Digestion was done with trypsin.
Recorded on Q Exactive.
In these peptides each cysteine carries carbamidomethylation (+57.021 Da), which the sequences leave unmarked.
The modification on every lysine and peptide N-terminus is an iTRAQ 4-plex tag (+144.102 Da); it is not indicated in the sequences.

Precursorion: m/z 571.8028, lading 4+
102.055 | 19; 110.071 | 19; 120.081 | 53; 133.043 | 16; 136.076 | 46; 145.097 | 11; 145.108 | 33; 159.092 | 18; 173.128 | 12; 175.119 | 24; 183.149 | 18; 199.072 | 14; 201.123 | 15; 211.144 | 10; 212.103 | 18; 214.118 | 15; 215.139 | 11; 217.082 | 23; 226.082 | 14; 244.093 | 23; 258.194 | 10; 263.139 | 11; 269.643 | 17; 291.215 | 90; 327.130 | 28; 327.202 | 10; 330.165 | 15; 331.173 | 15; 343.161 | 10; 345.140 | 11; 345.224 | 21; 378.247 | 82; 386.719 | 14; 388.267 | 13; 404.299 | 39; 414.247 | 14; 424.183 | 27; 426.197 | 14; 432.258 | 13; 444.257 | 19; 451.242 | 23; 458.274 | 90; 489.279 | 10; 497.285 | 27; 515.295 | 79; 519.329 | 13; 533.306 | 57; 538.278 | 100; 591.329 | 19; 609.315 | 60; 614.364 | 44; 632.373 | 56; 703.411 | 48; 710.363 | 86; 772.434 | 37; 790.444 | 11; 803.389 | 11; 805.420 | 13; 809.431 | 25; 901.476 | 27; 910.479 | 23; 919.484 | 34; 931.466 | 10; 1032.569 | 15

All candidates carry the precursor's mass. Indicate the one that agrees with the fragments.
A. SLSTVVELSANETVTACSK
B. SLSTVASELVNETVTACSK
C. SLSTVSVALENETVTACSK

Option B. Matched ions (b and y): 12 for A, 16 for B and 12 for C.

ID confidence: very high, 99%
Ion assignments: E immonium (102.055), C(cam) immonium (133.043), whole tag (145.108), internal-LS-CO (173.128), internal-SE-H2O (199.072), internal-LS (201.123), internal-VN (214.118), internal-SE (217.082), internal-NE-H2O (226.082), internal-NE (244.093), y3++ (269.643), y1 (291.215), internal-NET-H2O (327.130), internal-LVN (327.202), internal-SEL (330.165), internal-VNE (343.161), internal-NET (345.140), b2 (345.224), y2 (378.247), b3-H2O (414.247), b3 (432.258), b4-H2O (515.295), b4 (533.306), y3 (538.278), y4 (609.315), b5-H2O (614.364), b5 (632.373), b6 (703.411), y5 (710.363), b7-H2O (772.434), b7 (790.444), y6 (809.431), b8-H2O (901.476), y7 (910.479), b8 (919.484), b9 (1032.569)